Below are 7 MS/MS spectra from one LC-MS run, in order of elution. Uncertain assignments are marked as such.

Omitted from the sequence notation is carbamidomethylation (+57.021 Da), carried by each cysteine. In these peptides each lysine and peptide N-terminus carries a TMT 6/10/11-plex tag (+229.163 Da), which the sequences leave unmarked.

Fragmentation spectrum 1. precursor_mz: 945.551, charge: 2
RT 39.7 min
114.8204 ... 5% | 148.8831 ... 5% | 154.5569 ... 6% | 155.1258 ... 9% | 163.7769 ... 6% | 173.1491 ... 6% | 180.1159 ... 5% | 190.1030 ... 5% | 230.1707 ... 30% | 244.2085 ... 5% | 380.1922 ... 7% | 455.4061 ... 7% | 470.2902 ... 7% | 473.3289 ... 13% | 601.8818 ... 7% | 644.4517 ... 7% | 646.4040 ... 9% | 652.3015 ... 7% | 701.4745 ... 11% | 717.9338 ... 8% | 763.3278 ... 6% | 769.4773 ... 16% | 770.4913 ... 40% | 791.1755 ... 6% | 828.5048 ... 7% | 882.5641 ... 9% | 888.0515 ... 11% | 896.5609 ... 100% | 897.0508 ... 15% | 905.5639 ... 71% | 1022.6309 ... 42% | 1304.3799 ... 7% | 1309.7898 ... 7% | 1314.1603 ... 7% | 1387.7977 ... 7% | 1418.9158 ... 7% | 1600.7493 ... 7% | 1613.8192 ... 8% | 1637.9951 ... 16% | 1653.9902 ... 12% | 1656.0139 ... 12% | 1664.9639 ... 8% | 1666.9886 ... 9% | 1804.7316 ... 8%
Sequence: GKGS[Phospho]PRPQAPK - confident
Fragment ions:
114.8204 ... 5% [?] | 148.8831 ... 5% [?] | 154.5569 ... 6% [?] | 155.1258 ... 9% [?] | 163.7769 ... 6% [?] | 173.1491 ... 6% [?] | 180.1159 ... 5% [?] | 190.1030 ... 5% [?] | 230.1707 ... 30% [whole tag] | 244.2085 ... 5% [?] | 380.1922 ... 7% [?] | 455.4061 ... 7% [?] | 470.2902 ... 7% [?] | 473.3289 ... 13% [y2] | 601.8818 ... 7% [?] | 644.4517 ... 7% [b2] | 646.4040 ... 9% [?] | 652.3015 ... 7% [?] | 701.4745 ... 11% [b3] | 717.9338 ... 8% [?] | 763.3278 ... 6% [?] | 769.4773 ... 16% [y5] | 770.4913 ... 40% [b4-H3PO4] | 791.1755 ... 6% [?] | 828.5048 ... 7% [?] | 882.5641 ... 9% [?] | 888.0515 ... 11% [?] | 896.5609 ... 100% [prec-H3PO4 2+] | 897.0508 ... 15% [?] | 905.5639 ... 71% [?] | 1022.6309 ... 42% [y7] | 1304.3799 ... 7% [?] | 1309.7898 ... 7% [?] | 1314.1603 ... 7% [?] | 1387.7977 ... 7% [?] | 1418.9158 ... 7% [?] | 1600.7493 ... 7% [?] | 1613.8192 ... 8% [?] | 1637.9951 ... 16% [?] | 1653.9902 ... 12% [?] | 1656.0139 ... 12% [?] | 1664.9639 ... 8% [?] | 1666.9886 ... 9% [?] | 1804.7316 ... 8% [?]

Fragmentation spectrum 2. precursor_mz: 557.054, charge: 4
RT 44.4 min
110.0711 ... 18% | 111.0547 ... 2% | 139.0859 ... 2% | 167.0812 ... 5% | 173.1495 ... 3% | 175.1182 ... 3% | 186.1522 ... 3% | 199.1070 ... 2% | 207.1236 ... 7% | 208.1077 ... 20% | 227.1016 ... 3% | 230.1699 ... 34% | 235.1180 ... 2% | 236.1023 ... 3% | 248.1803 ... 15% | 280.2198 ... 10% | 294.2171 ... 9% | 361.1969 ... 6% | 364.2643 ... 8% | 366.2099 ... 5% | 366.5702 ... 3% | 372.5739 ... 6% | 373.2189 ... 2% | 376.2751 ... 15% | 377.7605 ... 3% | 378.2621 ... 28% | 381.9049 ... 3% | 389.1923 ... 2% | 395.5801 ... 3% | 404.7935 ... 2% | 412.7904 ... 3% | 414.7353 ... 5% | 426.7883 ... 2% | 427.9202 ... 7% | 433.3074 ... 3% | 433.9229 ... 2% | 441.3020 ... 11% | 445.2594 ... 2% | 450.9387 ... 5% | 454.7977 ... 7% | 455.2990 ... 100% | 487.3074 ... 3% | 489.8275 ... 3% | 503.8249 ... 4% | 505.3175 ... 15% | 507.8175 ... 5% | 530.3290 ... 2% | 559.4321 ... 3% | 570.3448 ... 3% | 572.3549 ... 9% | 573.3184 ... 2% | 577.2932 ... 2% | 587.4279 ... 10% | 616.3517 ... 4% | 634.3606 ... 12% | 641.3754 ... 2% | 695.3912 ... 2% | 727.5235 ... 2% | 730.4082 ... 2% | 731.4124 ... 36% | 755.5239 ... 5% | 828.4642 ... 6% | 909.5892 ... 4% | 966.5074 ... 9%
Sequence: KPAPGPHSS[Phospho]PPEEK - leaning; alternatively KPAPGPHS[Phospho]SPPEEK - doubtful
Fragment ions, assuming the first:
110.0711 ... 18% [imm. H] | 111.0547 ... 2% [?] | 139.0859 ... 2% [?] | 167.0812 ... 5% [?] | 173.1495 ... 3% [?] | 175.1182 ... 3% [?] | 186.1522 ... 3% [?] | 199.1070 ... 2% [int. PE-CO] | 207.1236 ... 7% [int. PH-CO] | 208.1077 ... 20% [?] | 227.1016 ... 3% [int. PE] | 230.1699 ... 34% [whole tag] | 235.1180 ... 2% [int. PH] | 236.1023 ... 3% [?] | 248.1803 ... 15% [?] | 280.2198 ... 10% [?] | 294.2171 ... 9% [b1 2+] | 361.1969 ... 6% [?] | 364.2643 ... 8% [?] | 366.2099 ... 5% [y4 2+] | 366.5702 ... 3% [?] | 372.5739 ... 6% [?] | 373.2189 ... 2% [?] | 376.2751 ... 15% [y1] | 377.7605 ... 3% [?] | 378.2621 ... 28% [b3 2+] | 381.9049 ... 3% [b7 3+] | 389.1923 ... 2% [int. PGPH] | 395.5801 ... 3% [?] | 404.7935 ... 2% [?] | 412.7904 ... 3% [?] | 414.7353 ... 5% [y5 2+] | 426.7883 ... 2% [b4 2+] | 427.9202 ... 7% [?] | 433.3074 ... 3% [?] | 433.9229 ... 2% [?] | 441.3020 ... 11% [?] | 445.2594 ... 2% [?] | 450.9387 ... 5% [?] | 454.7977 ... 7% [?] | 455.2990 ... 100% [b5 2+] | 487.3074 ... 3% [y2-H2O] | 489.8275 ... 3% [?] | 503.8249 ... 4% [b6 2+] | 505.3175 ... 15% [y2] | 507.8175 ... 5% [?] | 530.3290 ... 2% [?] | 559.4321 ... 3% [a1] | 570.3448 ... 3% [?] | 572.3549 ... 9% [b7 2+] | 573.3184 ... 2% [?] | 577.2932 ... 2% [?] | 587.4279 ... 10% [b1] | 616.3517 ... 4% [y3-H2O] | 634.3606 ... 12% [y3] | 641.3754 ... 2% [?] | 695.3912 ... 2% [?] | 727.5235 ... 2% [a3] | 730.4082 ... 2% [?] | 731.4124 ... 36% [y4] | 755.5239 ... 5% [b3] | 828.4642 ... 6% [y5] | 909.5892 ... 4% [b5] | 966.5074 ... 9% [?]

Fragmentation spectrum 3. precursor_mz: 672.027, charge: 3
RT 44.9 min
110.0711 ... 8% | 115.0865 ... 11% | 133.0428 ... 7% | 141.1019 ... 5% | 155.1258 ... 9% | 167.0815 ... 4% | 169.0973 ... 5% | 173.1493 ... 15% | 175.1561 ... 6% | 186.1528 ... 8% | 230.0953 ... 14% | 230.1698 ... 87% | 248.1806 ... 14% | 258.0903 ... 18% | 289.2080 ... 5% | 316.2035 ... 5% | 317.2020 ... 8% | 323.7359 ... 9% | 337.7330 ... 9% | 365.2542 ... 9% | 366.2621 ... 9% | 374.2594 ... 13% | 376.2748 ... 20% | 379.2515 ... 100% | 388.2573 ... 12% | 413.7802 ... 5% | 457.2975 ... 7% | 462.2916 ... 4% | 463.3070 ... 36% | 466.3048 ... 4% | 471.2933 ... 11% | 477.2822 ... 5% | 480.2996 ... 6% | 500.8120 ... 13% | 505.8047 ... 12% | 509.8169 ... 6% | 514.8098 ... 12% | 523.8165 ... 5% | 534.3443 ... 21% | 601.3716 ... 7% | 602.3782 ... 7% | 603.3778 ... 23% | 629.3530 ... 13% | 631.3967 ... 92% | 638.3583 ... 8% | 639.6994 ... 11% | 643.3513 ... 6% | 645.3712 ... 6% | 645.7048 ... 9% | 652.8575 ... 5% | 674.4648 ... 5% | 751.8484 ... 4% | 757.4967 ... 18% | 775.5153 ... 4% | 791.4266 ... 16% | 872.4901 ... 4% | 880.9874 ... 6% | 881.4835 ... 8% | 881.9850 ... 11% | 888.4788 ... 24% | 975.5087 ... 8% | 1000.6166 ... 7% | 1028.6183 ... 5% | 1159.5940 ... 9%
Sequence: SKT[Phospho]PSSPCPASK - fairly confident; alternatively SKTPS[Phospho]SPCPASK - doubtful
Fragment ions, assuming the first:
110.0711 ... 8% [?] | 115.0865 ... 11% [?] | 133.0428 ... 7% [imm. C(cam)] | 141.1019 ... 5% [int. PA-CO] | 155.1258 ... 9% [?] | 167.0815 ... 4% [?] | 169.0973 ... 5% [int. PA] | 173.1493 ... 15% [?] | 175.1561 ... 6% [?] | 186.1528 ... 8% [?] | 230.0953 ... 14% [int. PC-CO] | 230.1698 ... 87% [whole tag] | 248.1806 ... 14% [?] | 258.0903 ... 18% [int. PC] | 289.2080 ... 5% [a1] | 316.2035 ... 5% [y4 2+] | 317.2020 ... 8% [b1] | 323.7359 ... 9% [?] | 337.7330 ... 9% [b2 2+] | 365.2542 ... 9% [?] | 366.2621 ... 9% [?] | 374.2594 ... 13% [?] | 376.2748 ... 20% [y1] | 379.2515 ... 100% [b3-H3PO4 2+] | 388.2573 ... 12% [?] | 413.7802 ... 5% [?] | 457.2975 ... 7% [?] | 462.2916 ... 4% [?] | 463.3070 ... 36% [y2] | 466.3048 ... 4% [?] | 471.2933 ... 11% [b5-H3PO4 2+] | 477.2822 ... 5% [?] | 480.2996 ... 6% [?] | 500.8120 ... 13% [?] | 505.8047 ... 12% [?] | 509.8169 ... 6% [?] | 514.8098 ... 12% [b6-H3PO4 2+] | 523.8165 ... 5% [?] | 534.3443 ... 21% [y3] | 601.3716 ... 7% [?] | 602.3782 ... 7% [?] | 603.3778 ... 23% [?] | 629.3530 ... 13% [?] | 631.3967 ... 92% [y4] | 638.3583 ... 8% [?] | 639.6994 ... 11% [?] | 643.3513 ... 6% [b8-H3PO4 2+] | 645.3712 ... 6% [?] | 645.7048 ... 9% [?] | 652.8575 ... 5% [?] | 674.4648 ... 5% [b2] | 751.8484 ... 4% [?] | 757.4967 ... 18% [b3-H3PO4] | 775.5153 ... 4% [?] | 791.4266 ... 16% [y5] | 872.4901 ... 4% [?] | 880.9874 ... 6% [?] | 881.4835 ... 8% [?] | 881.9850 ... 11% [?] | 888.4788 ... 24% [y6] | 975.5087 ... 8% [y7] | 1000.6166 ... 7% [?] | 1028.6183 ... 5% [b6-H3PO4] | 1159.5940 ... 9% [y9]

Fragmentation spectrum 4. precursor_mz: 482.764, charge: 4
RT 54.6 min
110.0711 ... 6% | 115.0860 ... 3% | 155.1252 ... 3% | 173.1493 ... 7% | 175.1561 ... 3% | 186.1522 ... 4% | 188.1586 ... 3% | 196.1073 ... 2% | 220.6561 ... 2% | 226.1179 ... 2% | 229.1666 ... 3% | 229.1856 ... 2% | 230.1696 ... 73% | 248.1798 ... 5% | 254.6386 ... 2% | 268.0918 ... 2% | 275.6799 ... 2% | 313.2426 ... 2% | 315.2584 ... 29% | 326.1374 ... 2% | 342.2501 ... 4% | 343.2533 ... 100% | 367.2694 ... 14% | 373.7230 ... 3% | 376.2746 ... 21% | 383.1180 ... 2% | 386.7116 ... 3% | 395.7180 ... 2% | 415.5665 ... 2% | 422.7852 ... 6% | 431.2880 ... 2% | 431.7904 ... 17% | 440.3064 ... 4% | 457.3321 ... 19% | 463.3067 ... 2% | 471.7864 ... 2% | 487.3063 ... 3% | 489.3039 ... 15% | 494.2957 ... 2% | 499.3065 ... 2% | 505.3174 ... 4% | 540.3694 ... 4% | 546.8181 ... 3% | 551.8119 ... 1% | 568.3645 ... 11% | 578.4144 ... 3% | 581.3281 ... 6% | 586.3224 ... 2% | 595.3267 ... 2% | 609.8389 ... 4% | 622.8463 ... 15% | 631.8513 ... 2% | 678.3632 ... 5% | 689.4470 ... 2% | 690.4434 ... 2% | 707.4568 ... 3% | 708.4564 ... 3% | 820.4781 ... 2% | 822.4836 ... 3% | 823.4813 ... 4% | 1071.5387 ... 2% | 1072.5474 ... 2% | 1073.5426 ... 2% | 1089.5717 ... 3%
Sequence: LPQTS[Phospho]DDEKK - fairly confident; alternatively LPQT[Phospho]SDDEKK - doubtful
Fragment ions, assuming the first:
110.0711 ... 6% [?] | 115.0860 ... 3% [?] | 155.1252 ... 3% [?] | 173.1493 ... 7% [?] | 175.1561 ... 3% [?] | 186.1522 ... 4% [?] | 188.1586 ... 3% [?] | 196.1073 ... 2% [?] | 220.6561 ... 2% [?] | 226.1179 ... 2% [int. PQ] | 229.1666 ... 3% [?] | 229.1856 ... 2% [?] | 230.1696 ... 73% [whole tag] | 248.1798 ... 5% [?] | 254.6386 ... 2% [?] | 268.0918 ... 2% [?] | 275.6799 ... 2% [?] | 313.2426 ... 2% [?] | 315.2584 ... 29% [a1] | 326.1374 ... 2% [?] | 342.2501 ... 4% [?] | 343.2533 ... 100% [b1] | 367.2694 ... 14% [y2 2+] | 373.7230 ... 3% [?] | 376.2746 ... 21% [y1] | 383.1180 ... 2% [?] | 386.7116 ... 3% [?] | 395.7180 ... 2% [?] | 415.5665 ... 2% [?] | 422.7852 ... 6% [y3-H2O 2+] | 431.2880 ... 2% [?] | 431.7904 ... 17% [y3 2+] | 440.3064 ... 4% [b2] | 457.3321 ... 19% [?] | 463.3067 ... 2% [?] | 471.7864 ... 2% [?] | 487.3063 ... 3% [int. EK] | 489.3039 ... 15% [y4 2+] | 494.2957 ... 2% [?] | 499.3065 ... 2% [?] | 505.3174 ... 4% [?] | 540.3694 ... 4% [a3] | 546.8181 ... 3% [y5 2+] | 551.8119 ... 1% [?] | 568.3645 ... 11% [b3] | 578.4144 ... 3% [?] | 581.3281 ... 6% [y6-H3PO4 2+] | 586.3224 ... 2% [?] | 595.3267 ... 2% [?] | 609.8389 ... 4% [?] | 622.8463 ... 15% [?] | 631.8513 ... 2% [y7-H3PO4 2+] | 678.3632 ... 5% [?] | 689.4470 ... 2% [?] | 690.4434 ... 2% [?] | 707.4568 ... 3% [?] | 708.4564 ... 3% [?] | 820.4781 ... 2% [?] | 822.4836 ... 3% [?] | 823.4813 ... 4% [?] | 1071.5387 ... 2% [?] | 1072.5474 ... 2% [?] | 1073.5426 ... 2% [?] | 1089.5717 ... 3% [?]

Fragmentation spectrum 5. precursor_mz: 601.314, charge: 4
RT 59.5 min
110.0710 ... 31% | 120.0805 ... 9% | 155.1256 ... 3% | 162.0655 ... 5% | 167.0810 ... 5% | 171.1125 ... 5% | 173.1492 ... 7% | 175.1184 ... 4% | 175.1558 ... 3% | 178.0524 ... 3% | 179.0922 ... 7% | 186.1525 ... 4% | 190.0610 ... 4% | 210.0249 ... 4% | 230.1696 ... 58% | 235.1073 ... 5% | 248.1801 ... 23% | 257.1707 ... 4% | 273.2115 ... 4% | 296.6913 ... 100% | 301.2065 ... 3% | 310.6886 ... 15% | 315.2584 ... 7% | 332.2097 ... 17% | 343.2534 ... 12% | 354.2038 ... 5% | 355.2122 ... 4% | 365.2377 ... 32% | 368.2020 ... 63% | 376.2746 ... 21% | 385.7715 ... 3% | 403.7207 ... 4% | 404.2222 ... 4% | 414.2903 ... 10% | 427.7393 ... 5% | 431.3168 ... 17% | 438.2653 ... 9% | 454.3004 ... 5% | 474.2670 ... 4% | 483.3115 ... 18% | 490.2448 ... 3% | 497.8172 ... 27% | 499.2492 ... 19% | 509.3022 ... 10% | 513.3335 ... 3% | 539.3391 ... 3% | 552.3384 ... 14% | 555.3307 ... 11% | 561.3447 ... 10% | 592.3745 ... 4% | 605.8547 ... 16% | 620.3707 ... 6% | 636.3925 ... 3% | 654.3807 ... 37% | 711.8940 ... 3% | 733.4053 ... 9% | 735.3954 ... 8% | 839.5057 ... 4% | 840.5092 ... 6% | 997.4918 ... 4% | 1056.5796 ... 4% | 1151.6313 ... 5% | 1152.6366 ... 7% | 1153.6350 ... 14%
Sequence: IAS[Phospho]HDFDPTDSSSKK - fairly confident
Fragment ions:
110.0710 ... 31% [imm. H] | 120.0805 ... 9% [imm. F] | 155.1256 ... 3% [?] | 162.0655 ... 5% [?] | 167.0810 ... 5% [?] | 171.1125 ... 5% [?] | 173.1492 ... 7% [?] | 175.1184 ... 4% [?] | 175.1558 ... 3% [?] | 178.0524 ... 3% [?] | 179.0922 ... 7% [?] | 186.1525 ... 4% [?] | 190.0610 ... 4% [?] | 210.0249 ... 4% [?] | 230.1696 ... 58% [whole tag] | 235.1073 ... 5% [?] | 248.1801 ... 23% [?] | 257.1707 ... 4% [?] | 273.2115 ... 4% [?] | 296.6913 ... 100% [?] | 301.2065 ... 3% [?] | 310.6886 ... 15% [b4-H3PO4 2+] | 315.2584 ... 7% [a1] | 332.2097 ... 17% [?] | 343.2534 ... 12% [b1] | 354.2038 ... 5% [?] | 355.2122 ... 4% [?] | 365.2377 ... 32% [?] | 368.2020 ... 63% [b5-H3PO4 2+] | 376.2746 ... 21% [y1] | 385.7715 ... 3% [?] | 403.7207 ... 4% [?] | 404.2222 ... 4% [?] | 414.2903 ... 10% [b2] | 427.7393 ... 5% [?] | 431.3168 ... 17% [?] | 438.2653 ... 9% [?] | 454.3004 ... 5% [y4 2+] | 474.2670 ... 4% [?] | 483.3115 ... 18% [b3-H3PO4] | 490.2448 ... 3% [?] | 497.8172 ... 27% [y5 2+] | 499.2492 ... 19% [b7-H3PO4 2+] | 509.3022 ... 10% [?] | 513.3335 ... 3% [?] | 539.3391 ... 3% [?] | 552.3384 ... 14% [?] | 555.3307 ... 11% [y6 2+] | 561.3447 ... 10% [?] | 592.3745 ... 4% [?] | 605.8547 ... 16% [y7 2+] | 620.3707 ... 6% [b4-H3PO4] | 636.3925 ... 3% [?] | 654.3807 ... 37% [y8 2+] | 711.8940 ... 3% [y9 2+] | 733.4053 ... 9% [?] | 735.3954 ... 8% [b5-H3PO4] | 839.5057 ... 4% [?] | 840.5092 ... 6% [?] | 997.4918 ... 4% [b7-H3PO4] | 1056.5796 ... 4% [?] | 1151.6313 ... 5% [?] | 1152.6366 ... 7% [?] | 1153.6350 ... 14% [?]

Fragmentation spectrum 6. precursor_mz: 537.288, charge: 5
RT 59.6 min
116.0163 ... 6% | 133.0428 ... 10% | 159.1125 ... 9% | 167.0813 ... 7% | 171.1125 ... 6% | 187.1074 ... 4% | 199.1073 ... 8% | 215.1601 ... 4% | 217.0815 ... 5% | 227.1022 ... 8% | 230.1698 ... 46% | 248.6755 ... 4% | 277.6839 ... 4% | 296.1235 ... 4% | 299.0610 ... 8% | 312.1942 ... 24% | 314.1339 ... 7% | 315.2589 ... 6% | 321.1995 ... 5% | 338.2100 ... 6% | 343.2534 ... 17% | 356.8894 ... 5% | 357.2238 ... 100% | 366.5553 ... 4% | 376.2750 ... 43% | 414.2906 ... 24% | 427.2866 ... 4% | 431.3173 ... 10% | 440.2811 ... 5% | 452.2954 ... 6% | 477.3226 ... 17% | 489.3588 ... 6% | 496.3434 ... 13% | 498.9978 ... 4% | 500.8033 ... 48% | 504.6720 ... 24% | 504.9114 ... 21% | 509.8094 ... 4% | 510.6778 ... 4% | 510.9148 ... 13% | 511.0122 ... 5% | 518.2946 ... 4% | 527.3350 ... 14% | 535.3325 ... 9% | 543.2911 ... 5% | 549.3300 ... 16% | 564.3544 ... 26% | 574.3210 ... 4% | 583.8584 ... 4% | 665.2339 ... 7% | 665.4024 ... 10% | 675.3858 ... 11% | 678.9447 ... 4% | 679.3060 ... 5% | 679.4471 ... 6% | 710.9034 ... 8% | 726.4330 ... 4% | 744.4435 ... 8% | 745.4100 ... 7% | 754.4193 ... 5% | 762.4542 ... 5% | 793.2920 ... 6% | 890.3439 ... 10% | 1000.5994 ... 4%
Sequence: IACKS[Phospho]PPPESVDTPTSTK - confident
Fragment ions:
116.0163 ... 6% [?] | 133.0428 ... 10% [imm. C(cam)] | 159.1125 ... 9% [?] | 167.0813 ... 7% [?] | 171.1125 ... 6% [?] | 187.1074 ... 4% [?] | 199.1073 ... 8% [?] | 215.1601 ... 4% [?] | 217.0815 ... 5% [?] | 227.1022 ... 8% [?] | 230.1698 ... 46% [whole tag] | 248.6755 ... 4% [?] | 277.6839 ... 4% [?] | 296.1235 ... 4% [int. PES-H2O] | 299.0610 ... 8% [?] | 312.1942 ... 24% [?] | 314.1339 ... 7% [int. PES] | 315.2589 ... 6% [a1] | 321.1995 ... 5% [?] | 338.2100 ... 6% [?] | 343.2534 ... 17% [b1] | 356.8894 ... 5% [?] | 357.2238 ... 100% [?] | 366.5553 ... 4% [?] | 376.2750 ... 43% [y1] | 414.2906 ... 24% [b2] | 427.2866 ... 4% [?] | 431.3173 ... 10% [?] | 440.2811 ... 5% [?] | 452.2954 ... 6% [?] | 477.3226 ... 17% [y2] | 489.3588 ... 6% [?] | 496.3434 ... 13% [?] | 498.9978 ... 4% [?] | 500.8033 ... 48% [b5-H3PO4 2+] | 504.6720 ... 24% [?] | 504.9114 ... 21% [?] | 509.8094 ... 4% [?] | 510.6778 ... 4% [?] | 510.9148 ... 13% [?] | 511.0122 ... 5% [?] | 518.2946 ... 4% [?] | 527.3350 ... 14% [?] | 535.3325 ... 9% [?] | 543.2911 ... 5% [?] | 549.3300 ... 16% [b6-H3PO4 2+] | 564.3544 ... 26% [y3] | 574.3210 ... 4% [b3] | 583.8584 ... 4% [?] | 665.2339 ... 7% [?] | 665.4024 ... 10% [y4] | 675.3858 ... 11% [?] | 678.9447 ... 4% [?] | 679.3060 ... 5% [?] | 679.4471 ... 6% [?] | 710.9034 ... 8% [b9-H3PO4 2+] | 726.4330 ... 4% [?] | 744.4435 ... 8% [y5-H2O] | 745.4100 ... 7% [?] | 754.4193 ... 5% [b10-H3PO4 2+] | 762.4542 ... 5% [y5] | 793.2920 ... 6% [?] | 890.3439 ... 10% [?] | 1000.5994 ... 4% [b5-H3PO4]

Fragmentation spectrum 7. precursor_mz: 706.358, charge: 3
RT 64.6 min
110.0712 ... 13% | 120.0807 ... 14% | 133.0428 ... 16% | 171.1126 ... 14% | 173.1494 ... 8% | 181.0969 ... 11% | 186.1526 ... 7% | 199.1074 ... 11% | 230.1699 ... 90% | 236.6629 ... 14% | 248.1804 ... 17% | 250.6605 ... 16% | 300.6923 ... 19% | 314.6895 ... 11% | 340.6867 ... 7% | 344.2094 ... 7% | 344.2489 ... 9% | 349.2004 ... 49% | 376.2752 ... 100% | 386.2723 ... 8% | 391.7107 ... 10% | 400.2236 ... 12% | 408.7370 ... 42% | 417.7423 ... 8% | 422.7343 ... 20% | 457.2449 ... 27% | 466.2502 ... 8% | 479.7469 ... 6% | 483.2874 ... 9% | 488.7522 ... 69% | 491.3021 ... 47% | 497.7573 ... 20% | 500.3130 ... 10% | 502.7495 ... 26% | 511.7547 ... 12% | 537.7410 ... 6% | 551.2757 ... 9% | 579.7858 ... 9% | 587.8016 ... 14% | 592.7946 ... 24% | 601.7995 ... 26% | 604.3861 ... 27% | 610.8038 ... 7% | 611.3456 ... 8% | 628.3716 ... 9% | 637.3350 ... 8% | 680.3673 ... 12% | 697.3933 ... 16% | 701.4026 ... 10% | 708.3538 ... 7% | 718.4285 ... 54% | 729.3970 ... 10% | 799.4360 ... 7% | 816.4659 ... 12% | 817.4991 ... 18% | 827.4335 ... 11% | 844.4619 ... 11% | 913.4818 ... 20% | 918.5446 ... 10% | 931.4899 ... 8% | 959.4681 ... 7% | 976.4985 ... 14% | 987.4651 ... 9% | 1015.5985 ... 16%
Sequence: RNQS[Phospho]FCPTVNLDK - confident
Fragment ions:
110.0712 ... 13% [?] | 120.0807 ... 14% [imm. F] | 133.0428 ... 16% [imm. C(cam)] | 171.1126 ... 14% [int. PT-CO] | 173.1494 ... 8% [?] | 181.0969 ... 11% [int. PT-H2O] | 186.1526 ... 7% [?] | 199.1074 ... 11% [int. PT] | 230.1699 ... 90% [whole tag] | 236.6629 ... 14% [?] | 248.1804 ... 17% [?] | 250.6605 ... 16% [b2 2+] | 300.6923 ... 19% [?] | 314.6895 ... 11% [b3 2+] | 340.6867 ... 7% [?] | 344.2094 ... 7% [?] | 344.2489 ... 9% [?] | 349.2004 ... 49% [b4-H3PO4 2+] | 376.2752 ... 100% [y1] | 386.2723 ... 8% [b1] | 391.7107 ... 10% [?] | 400.2236 ... 12% [?] | 408.7370 ... 42% [?] | 417.7423 ... 8% [?] | 422.7343 ... 20% [b5-H3PO4 2+] | 457.2449 ... 27% [?] | 466.2502 ... 8% [?] | 479.7469 ... 6% [?] | 483.2874 ... 9% [b2-NH3] | 488.7522 ... 69% [?] | 491.3021 ... 47% [y2] | 497.7573 ... 20% [?] | 500.3130 ... 10% [b2] | 502.7495 ... 26% [b6-H3PO4 2+] | 511.7547 ... 12% [?] | 537.7410 ... 6% [?] | 551.2757 ... 9% [b7-H3PO4 2+] | 579.7858 ... 9% [?] | 587.8016 ... 14% [?] | 592.7946 ... 24% [?] | 601.7995 ... 26% [b8-H3PO4 2+] | 604.3861 ... 27% [y3] | 610.8038 ... 7% [?] | 611.3456 ... 8% [b3-NH3] | 628.3716 ... 9% [b3] | 637.3350 ... 8% [?] | 680.3673 ... 12% [?] | 697.3933 ... 16% [b4-H3PO4] | 701.4026 ... 10% [y4-NH3] | 708.3538 ... 7% [b10-H3PO4 2+] | 718.4285 ... 54% [y4] | 729.3970 ... 10% [?] | 799.4360 ... 7% [?] | 816.4659 ... 12% [?] | 817.4991 ... 18% [y5] | 827.4335 ... 11% [?] | 844.4619 ... 11% [b5-H3PO4] | 913.4818 ... 20% [?] | 918.5446 ... 10% [y6] | 931.4899 ... 8% [?] | 959.4681 ... 7% [?] | 976.4985 ... 14% [?] | 987.4651 ... 9% [?] | 1015.5985 ... 16% [y7]

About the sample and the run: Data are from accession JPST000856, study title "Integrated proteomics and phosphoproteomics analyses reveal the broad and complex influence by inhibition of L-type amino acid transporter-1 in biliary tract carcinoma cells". Organism(s): Homo sapiens. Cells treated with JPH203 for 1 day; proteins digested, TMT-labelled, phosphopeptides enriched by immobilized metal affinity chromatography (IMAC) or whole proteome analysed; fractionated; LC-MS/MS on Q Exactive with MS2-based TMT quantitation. Recorded for this sample: strain: HuCCT1; material: biliary tract cancer cells; extract: IMAC phosphopeptide enrichment. The proteins were cleaved with trypsin. Run on Q Exactive.